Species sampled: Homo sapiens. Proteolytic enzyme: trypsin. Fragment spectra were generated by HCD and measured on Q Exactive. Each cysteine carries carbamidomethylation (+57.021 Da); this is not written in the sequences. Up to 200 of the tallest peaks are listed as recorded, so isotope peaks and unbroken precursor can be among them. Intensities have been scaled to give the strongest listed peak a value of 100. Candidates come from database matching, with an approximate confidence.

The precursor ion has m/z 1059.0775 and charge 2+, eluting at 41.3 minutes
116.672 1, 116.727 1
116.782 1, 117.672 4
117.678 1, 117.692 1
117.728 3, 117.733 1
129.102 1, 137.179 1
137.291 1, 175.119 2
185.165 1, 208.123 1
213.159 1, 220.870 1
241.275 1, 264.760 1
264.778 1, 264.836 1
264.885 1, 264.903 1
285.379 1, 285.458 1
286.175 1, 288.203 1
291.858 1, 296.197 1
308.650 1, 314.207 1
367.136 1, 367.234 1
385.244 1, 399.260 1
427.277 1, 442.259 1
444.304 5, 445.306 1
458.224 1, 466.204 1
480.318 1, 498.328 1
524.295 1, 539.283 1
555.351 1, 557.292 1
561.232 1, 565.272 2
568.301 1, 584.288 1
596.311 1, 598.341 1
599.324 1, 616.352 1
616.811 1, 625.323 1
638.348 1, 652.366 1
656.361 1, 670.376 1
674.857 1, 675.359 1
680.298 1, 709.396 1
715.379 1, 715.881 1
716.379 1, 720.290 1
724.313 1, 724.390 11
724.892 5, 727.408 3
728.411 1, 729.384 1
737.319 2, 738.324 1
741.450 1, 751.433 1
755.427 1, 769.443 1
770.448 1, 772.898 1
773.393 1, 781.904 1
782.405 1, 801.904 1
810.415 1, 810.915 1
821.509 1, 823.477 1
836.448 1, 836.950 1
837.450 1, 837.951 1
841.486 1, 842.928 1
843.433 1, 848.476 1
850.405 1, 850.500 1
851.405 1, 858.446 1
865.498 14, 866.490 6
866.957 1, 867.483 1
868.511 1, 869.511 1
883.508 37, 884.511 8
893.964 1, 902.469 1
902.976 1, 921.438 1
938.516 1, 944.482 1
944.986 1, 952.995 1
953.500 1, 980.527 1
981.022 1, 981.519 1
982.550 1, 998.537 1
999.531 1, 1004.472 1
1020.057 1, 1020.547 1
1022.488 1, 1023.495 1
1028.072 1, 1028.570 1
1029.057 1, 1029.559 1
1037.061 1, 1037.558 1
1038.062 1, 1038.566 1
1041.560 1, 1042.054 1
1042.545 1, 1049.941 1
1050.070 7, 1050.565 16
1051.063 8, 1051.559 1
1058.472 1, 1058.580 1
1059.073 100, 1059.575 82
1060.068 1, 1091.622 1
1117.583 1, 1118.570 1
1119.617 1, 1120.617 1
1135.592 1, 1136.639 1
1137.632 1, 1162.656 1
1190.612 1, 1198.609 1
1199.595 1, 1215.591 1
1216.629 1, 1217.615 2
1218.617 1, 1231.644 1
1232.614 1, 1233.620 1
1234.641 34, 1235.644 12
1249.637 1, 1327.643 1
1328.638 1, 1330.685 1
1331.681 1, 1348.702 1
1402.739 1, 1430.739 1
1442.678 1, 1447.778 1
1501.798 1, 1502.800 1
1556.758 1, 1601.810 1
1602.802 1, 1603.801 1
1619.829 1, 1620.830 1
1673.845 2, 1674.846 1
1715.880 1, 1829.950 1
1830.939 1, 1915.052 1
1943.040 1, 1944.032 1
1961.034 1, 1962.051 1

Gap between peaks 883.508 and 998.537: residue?
The residue mass of aspartate (D) is 115.027, which matches the gap of 115.029.

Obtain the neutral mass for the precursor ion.
2116.140 Da. Working: subtract the proton mass 1.00728 from the m/z, then multiply by 2.

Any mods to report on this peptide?
No, there is none to report.

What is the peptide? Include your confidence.
LVTAIGDVVNHDPAVGDRLR
Confidence in the match: near certain

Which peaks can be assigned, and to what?
y1 175.119
a2 185.165
b2 213.159
internal-TAI 286.175
y2 288.203
b3-H2O 296.197
b3 314.207
internal-NHD 367.136
b4-H2O 367.234
b4 385.244
y3-NH3 427.277
y3 444.304
y3 iso1 445.306
internal-VNHD 466.204
b5-H2O 480.318
b5 498.328
b6 555.351
y10^2 568.301
internal-PAVGDR 596.311
y5-H2O 598.341
y5-NH3 599.324
y5 616.352
y11-NH3^2 616.811
y11^2 625.323
b7-H2O 652.366
b7 670.376
y12^2 674.857
y12^2 iso1 675.359
y13-H2O^2 715.379
y13-NH3^2 715.881
y13-NH3^2 iso1 716.379
y13^2 724.390
y13^2 iso1 724.892
a8 741.450
b8-H2O 751.433
b8 769.443
b8 iso1 770.448
y14-H2O^2 772.898
y14-NH3^2 773.393
y14^2 781.904
y14^2 iso1 782.405
y15-NH3^2 801.904
y15^2 810.415
y15^2 iso1 810.915
b9-H2O 850.500
y16-NH3^2 858.446
y8-H2O 865.498
y8-NH3 866.490
y16^2 866.957
b9 868.511
b9 iso1 869.511
y8 883.508
y8 iso1 884.511
y17-NH3^2 893.964
y17^2 902.469
y17^2 iso1 902.976
y18-NH3^2 944.482
y18-NH3^2 iso1 944.986
y18^2 952.995
y18^2 iso1 953.500
y9-H2O 980.527
b10 982.550
y9 998.537
y9 iso1 999.531
p-H2O^2 1050.070
p-NH3^2 1050.565
p-NH3^2 iso1 1051.063
p-NH3^2 iso2 1051.559
p^2 1059.073
p^2 iso1 1059.575
p^2 iso2 1060.068
a11 1091.622
y10-H2O 1117.583
y10-NH3 1118.570
b11 1119.617
b11 iso1 1120.617
y10 1135.592
b12-H2O 1216.629
b12-NH3 1217.615
b12-NH3 iso1 1218.617
y11-NH3 1232.614
y11-NH3 iso1 1233.620
b12 1234.641
b12 iso1 1235.644
y11 1249.637
y12-H2O 1330.685
b13 1331.681
y12 1348.702
b14 1402.739
y13-NH3 1430.739
y13 1447.778
b15 1501.798
b15 iso1 1502.800
y15-H2O 1601.810
y15-NH3 1602.802
y15-NH3 iso1 1603.801
y15 1619.829
y15 iso1 1620.830
b17 1673.845
b17 iso1 1674.846
y16-NH3 1715.880
b18 1829.950
b18 iso1 1830.939
b19 1943.040
b19 iso1 1944.032

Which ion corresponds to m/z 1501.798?
Peak m/z 1501.798 -> b15: the first 15 residues (LVTAIGDVVNHDPAV), charge 1+.